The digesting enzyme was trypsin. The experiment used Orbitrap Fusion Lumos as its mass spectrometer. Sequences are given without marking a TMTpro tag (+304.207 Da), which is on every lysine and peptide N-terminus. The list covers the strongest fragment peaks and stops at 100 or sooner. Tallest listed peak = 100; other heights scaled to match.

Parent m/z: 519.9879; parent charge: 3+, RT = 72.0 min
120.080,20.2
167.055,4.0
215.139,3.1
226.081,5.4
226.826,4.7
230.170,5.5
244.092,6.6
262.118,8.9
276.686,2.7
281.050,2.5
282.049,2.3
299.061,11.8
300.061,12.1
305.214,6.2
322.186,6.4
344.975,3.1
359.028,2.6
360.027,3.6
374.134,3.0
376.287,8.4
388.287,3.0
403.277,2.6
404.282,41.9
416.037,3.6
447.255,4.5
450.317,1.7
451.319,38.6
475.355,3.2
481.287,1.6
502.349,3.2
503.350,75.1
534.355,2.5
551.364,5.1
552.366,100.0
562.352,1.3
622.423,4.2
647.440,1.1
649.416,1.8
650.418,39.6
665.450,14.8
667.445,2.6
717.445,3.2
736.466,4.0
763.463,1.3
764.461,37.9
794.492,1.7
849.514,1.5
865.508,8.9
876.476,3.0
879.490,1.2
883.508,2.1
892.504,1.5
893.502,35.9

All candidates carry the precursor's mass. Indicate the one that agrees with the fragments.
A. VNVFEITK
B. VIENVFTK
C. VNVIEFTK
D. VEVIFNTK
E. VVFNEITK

It's E: VVFNEITK.

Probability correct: 99%
Fragment assignments: 552.366 -> y2+ | 503.350 -> b2+ | 404.282 -> b1+ | 650.418 -> b3+ | 451.319 -> y1+ | 764.461 -> b4+ | 893.502 -> b5+ | 120.080 -> imm F | 665.450 -> y3+ | 865.508 -> a5+ | 262.118 -> FN internal | 376.287 -> a1+ | 244.092 -> NE internal | 305.214 -> tag ion | 226.081 -> NE-H2O internal | 622.423 -> a3+ | 736.466 -> a4+ | 475.355 -> a2+ | 215.139 -> IT internal | 876.476 -> b5-NH3+ | 276.686 -> y2++ | 534.355 -> y2-H2O+ | 794.492 -> y4+ | 647.440 -> y3-H2O+